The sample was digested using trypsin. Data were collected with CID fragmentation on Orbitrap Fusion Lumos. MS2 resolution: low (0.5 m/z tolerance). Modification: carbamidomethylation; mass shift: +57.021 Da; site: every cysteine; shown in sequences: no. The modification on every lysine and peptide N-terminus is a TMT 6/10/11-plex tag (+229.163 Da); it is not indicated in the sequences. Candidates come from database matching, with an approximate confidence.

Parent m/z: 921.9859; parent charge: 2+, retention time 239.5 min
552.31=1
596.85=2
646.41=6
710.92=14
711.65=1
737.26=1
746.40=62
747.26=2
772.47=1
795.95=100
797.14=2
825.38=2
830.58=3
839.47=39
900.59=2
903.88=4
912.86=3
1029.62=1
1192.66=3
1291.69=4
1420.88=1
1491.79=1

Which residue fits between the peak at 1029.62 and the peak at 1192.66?
Gap of 163.04 observed, consistent with residue mass 163.06 for tyrosine (Y).

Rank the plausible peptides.
* AVTTGLQEYVEAVSF: 0.99

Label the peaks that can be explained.
mz,ion
552.31,y5
772.47,b6
900.59,b7
1029.62,b8
1192.66,b9
1291.69,b10
710.92,b11^2
1491.79,b12
912.86,precursor-H2O^2

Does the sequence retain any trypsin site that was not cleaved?
No site was missed.

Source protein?
Translin-associated protein X (Tsnax, Q9JHB5), residues 119 to 133.

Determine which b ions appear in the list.
b6, b7, b8, b9, b10, b11 and b12.